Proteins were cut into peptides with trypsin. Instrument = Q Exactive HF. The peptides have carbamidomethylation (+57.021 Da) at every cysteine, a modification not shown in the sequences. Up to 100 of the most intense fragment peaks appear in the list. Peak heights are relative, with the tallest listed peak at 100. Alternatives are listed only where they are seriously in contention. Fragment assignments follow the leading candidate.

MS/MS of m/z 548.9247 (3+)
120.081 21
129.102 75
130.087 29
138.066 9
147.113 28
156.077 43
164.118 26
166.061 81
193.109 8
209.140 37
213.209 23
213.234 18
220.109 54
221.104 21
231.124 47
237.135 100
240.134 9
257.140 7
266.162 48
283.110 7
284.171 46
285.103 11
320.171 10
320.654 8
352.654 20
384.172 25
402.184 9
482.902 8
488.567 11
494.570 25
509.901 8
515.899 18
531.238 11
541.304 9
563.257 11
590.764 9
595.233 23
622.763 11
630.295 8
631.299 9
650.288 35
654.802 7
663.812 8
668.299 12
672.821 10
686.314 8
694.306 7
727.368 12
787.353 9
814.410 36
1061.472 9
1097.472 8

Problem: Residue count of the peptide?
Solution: 13 residues long.

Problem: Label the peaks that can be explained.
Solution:
y1+ +K: 147.113
y2+ +H: 284.171
y4+ +EK: 541.304
y6+ +GE: 727.368
y7+ +S: 814.410
y10++ +YFH: 631.299
y12+++ +HM(+15.99): 515.899
b2+ +VH: 237.135
b3+ +M(+15.99): 384.172
b5+ +YF: 694.306
y1-H2O+: 129.102
y1-NH3+: 130.087
y2-H2O+: 266.162
b3-CH4SO+: 320.171
a2+: 209.140
int(HM(+15.99)YF): 595.233
imm(F): 120.081

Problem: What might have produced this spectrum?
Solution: VHM(+15.99)YFHSGEEKHK, probability 0.99